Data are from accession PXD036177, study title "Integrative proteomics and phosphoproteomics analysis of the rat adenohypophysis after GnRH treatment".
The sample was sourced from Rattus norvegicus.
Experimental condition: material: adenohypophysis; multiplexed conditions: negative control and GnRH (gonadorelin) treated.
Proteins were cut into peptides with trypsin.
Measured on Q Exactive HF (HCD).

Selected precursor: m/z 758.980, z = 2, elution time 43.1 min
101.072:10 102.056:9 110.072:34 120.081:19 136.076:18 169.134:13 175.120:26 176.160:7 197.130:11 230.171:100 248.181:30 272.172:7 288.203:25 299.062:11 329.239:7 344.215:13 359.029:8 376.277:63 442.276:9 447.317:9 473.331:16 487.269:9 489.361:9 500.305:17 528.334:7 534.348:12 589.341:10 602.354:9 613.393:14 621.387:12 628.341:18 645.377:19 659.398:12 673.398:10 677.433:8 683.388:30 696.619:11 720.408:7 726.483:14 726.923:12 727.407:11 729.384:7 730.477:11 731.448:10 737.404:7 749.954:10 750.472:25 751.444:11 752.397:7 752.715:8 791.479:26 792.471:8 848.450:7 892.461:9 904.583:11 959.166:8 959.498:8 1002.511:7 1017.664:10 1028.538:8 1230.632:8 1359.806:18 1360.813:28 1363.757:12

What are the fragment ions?
376.28: y1; 447.32: y2; 534.35: y3; 621.39: y4; 791.48: y6; 904.58: y7; 1017.66: y8; 344.22: b1; 500.31: b3; 613.39: b4; 726.48: b5; 750.47: precursor-NH3 2+; 230.17: tag ion

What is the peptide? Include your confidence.
[TMT6plex]-NGVLLGISSAK[TMT6plex]
Probability: 99%

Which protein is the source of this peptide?
Basement membrane-specific heparan sulfate proteoglycan core protein (Lama1, D4A409), residues 2934 to 2944; it is shared, with other genes numbering 1.

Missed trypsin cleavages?
None.

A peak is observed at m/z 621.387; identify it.
The peak at m/z 621.387 is the ion y4, which here means the last 4 residues (SSAK), charge 1+.